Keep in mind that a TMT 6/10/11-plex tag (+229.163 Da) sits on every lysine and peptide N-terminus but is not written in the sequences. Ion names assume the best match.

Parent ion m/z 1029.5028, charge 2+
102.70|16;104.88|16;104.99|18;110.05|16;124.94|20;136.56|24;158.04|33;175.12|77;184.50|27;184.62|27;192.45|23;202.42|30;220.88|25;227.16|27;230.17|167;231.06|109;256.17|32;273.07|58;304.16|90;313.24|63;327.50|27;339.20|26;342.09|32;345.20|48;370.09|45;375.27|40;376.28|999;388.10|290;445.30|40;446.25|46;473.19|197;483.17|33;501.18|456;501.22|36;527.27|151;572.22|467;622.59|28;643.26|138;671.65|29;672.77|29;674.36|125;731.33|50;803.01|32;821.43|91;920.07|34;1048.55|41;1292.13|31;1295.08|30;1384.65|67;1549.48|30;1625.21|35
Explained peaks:
- 175.12: y1
- 230.17: tag ion
- 304.16: y2
- 345.20: b1
- 446.25: b2
- 674.36: b4
- 821.43: b5
- 1048.55: b7
- 1384.65: y11
Suggested sequence: DTIDFLNYTVNNDER (probable)
Mods: only the fixed ones; Molecular formula: C86[13C]4H137N22[15N]O32; Precursor mass error: +0.3 ppm; Bond coverage: 7 of 14; Precursor neutral mass: 2056.991 Da

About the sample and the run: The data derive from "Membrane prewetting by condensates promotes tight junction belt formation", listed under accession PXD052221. The sample was taken from Canis lupus familiaris. APEX2 biotin-phenol labelling, SP3 digestion with trypsin, TMT10plex labelling, high-pH fractionation into 6 fractions, nanoLC on Orbitrap Fusion Lumos, data-dependent acquisition. Experimental condition: strain: MDCK-II. Peptides were generated by digestion with trypsin. Recorded on Orbitrap Fusion Lumos.